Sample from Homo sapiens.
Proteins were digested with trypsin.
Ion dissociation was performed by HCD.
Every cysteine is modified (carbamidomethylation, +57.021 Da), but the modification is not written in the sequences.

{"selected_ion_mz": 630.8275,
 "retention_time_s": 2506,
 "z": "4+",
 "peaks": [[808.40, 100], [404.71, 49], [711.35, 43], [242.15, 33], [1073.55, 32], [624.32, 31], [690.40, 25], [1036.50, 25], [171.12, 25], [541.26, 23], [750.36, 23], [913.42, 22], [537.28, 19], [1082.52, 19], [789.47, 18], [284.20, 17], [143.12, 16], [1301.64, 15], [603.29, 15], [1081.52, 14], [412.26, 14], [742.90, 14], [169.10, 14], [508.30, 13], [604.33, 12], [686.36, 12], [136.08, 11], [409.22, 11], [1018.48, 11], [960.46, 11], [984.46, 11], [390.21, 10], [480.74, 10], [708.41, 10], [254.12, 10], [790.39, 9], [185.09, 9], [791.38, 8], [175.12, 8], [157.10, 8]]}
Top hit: AVLQPSSPTPGHQALPMPSSFSQR, probability 0.90
Precursor mass error: +8.6 ppm; Explained intensity: 61%; Organism: Homo sapiens; Measured neutral mass: 2519.281 Da
Peak assignments: a2 at 143.12, int PS-28 at 157.10, b2 at 171.12, y1 at 175.12, int PS at 185.09, int LQ at 242.15, b3 at 284.20, y3 at 390.21, y7^2 at 404.71, b4 at 412.26, y4 at 537.28, int PGHQAL at 604.33, y5 at 624.32, b14^2 at 686.36, y6 at 711.35, b15^2 at 742.90, y7-18 at 790.39, y7-17 at 791.38, y7 at 808.40, y9-18 at 1018.48, y9 at 1036.50